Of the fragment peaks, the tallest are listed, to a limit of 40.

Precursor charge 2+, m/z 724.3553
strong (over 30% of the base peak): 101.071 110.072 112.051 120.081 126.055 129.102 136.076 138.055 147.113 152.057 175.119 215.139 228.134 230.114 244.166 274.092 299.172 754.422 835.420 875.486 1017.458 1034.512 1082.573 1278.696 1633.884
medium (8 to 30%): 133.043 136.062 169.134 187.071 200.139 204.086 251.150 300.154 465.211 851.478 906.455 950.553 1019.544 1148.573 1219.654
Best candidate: DALNQATSQVE(+57.02)SK (very weak)
Fragment annotation: 147.11 = y1; 835.42 = y7; 906.46 = y8; 1034.51 = y9; 1148.57 = y10; 187.07 = b2; 300.15 = b3; 129.10 = y1-H2O; 101.07 = Q immonium

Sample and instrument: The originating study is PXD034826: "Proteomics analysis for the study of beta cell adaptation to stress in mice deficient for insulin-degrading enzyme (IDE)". Material from Mus musculus was analysed. The sample: strain: NOD; material: pancreatic islets. The protease used was trypsin. MS instrument: timsTOF. Multiply charged fragments may be listed at their singly charged m/z, since the data were charge-deconvoluted.